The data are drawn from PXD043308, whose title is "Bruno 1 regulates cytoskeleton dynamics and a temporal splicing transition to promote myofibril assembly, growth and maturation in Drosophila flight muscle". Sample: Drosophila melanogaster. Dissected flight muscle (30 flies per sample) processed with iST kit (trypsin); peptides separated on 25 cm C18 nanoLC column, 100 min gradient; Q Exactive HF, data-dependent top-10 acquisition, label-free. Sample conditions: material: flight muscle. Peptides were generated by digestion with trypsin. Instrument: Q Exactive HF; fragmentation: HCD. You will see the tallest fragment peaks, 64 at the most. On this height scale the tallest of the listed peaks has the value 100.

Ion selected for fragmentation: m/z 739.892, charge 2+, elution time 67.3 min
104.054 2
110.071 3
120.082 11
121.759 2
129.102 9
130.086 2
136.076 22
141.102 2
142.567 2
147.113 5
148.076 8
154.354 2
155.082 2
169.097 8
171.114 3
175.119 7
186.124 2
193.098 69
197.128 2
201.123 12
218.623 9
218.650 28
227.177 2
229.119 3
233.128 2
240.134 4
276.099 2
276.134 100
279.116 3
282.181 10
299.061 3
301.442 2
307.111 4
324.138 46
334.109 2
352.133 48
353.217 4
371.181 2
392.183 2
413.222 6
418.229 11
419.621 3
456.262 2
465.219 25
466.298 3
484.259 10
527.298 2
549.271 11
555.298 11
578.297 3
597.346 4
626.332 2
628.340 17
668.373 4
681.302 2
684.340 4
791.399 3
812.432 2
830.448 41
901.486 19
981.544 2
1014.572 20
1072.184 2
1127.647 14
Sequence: (cam)-YMILAPAIMAAEK - 70%
Measured neutral mass: 1477.769 Da
Matched peaks:
ion	m/z
y1	147.113
y4	418.229
y5	549.271
y8	830.448
y9	901.486
y10	1014.572
y11	1127.647
b2	352.133
b3	465.219
b4	578.297
y1-H2O	129.102
y1-NH3	130.086
y8-H2O	812.432
a1	193.098
a2	324.138
int(AP-CO)	141.102
int(AP)	169.097
int(IL)	227.177
int(APA)	240.134
int(LAP)	282.181
int(LAPA)	353.217
int(PAIM)	413.222
int(PAIMA)	484.259
int(PAIMAA)	555.298
M immonium	104.054
Y immonium	136.076